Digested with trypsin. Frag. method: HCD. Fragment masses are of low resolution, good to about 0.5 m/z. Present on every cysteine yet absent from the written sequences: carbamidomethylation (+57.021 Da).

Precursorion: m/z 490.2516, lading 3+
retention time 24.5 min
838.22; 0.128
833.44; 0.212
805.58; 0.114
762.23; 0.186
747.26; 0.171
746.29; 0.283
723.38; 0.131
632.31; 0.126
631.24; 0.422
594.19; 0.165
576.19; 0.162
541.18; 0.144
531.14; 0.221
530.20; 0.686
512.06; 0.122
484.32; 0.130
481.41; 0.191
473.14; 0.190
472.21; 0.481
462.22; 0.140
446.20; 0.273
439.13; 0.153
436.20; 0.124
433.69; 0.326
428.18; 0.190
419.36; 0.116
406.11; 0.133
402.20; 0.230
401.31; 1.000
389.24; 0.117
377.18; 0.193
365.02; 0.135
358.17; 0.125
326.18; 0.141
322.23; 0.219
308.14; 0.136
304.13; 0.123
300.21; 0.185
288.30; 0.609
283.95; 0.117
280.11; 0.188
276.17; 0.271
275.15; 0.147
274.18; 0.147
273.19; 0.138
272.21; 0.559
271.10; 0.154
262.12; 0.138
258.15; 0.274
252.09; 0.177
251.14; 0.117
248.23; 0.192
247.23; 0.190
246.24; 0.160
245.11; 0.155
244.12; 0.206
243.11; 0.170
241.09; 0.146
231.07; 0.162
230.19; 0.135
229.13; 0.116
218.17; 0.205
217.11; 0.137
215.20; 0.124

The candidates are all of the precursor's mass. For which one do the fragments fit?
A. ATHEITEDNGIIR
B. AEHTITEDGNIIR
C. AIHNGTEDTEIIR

It's C: AIHNGTEDTEIIR. Matched b and y fragment ions: 4 for A, 5 for B and 13 for C.

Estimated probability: 99%
Peak annotations: 247.23 -> b5++, 288.30 -> y2+, 304.13 -> b3-H2O+, 322.23 -> b3+, 401.31 -> y3+, 402.20 -> y3+ isotope, 436.20 -> b4+, 530.20 -> y4+, 531.14 -> y4+ isotope, 594.19 -> b6+, 631.24 -> y5+, 632.31 -> y5+ isotope, 723.38 -> b7+, 746.29 -> y6+, 747.26 -> y6+ isotope, 838.22 -> b8+